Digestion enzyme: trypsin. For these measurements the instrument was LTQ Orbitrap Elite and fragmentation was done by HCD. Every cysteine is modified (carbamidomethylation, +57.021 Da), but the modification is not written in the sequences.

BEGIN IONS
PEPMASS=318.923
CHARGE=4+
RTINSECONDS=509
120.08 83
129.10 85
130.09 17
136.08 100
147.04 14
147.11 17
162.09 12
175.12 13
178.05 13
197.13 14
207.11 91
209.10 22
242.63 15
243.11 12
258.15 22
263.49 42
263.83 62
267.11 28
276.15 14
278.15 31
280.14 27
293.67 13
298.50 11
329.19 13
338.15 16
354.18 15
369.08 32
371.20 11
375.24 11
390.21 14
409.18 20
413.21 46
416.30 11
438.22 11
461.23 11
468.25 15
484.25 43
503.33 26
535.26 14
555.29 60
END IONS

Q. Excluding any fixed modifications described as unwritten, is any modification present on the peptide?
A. Modifications to report: none.

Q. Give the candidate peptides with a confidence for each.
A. SFKNQIAAHEK
Est. probability: 99%
Lower-ranked matches: nothing close

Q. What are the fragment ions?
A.
120.08 → Imm-F
129.10 → y1-H2O+
130.09 → y1-NH3+
147.11 → y1+
162.09 → y4+++
207.11 → y3++
209.10 → internal AH
242.63 → y4++
243.11 → internal NQ
258.15 → y2-H2O+
267.11 → internal HE
278.15 → y5++
280.14 → internal AAH
338.15 → internal AHE
371.20 → internal KNQ
390.21 → y7-NH3++
409.18 → internal AAHE
413.21 → y3+
484.25 → y4+
555.29 → y5+

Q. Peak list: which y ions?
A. y1, y3, y4 and y5.

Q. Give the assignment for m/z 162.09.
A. The m/z 162.09 peak is y4+++, meaning the last 4 residues (AHEK), charge 3+.

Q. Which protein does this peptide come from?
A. Transport and Golgi organization protein 1 homolog (Mia3, Q8BI84), residues 1613 to 1623.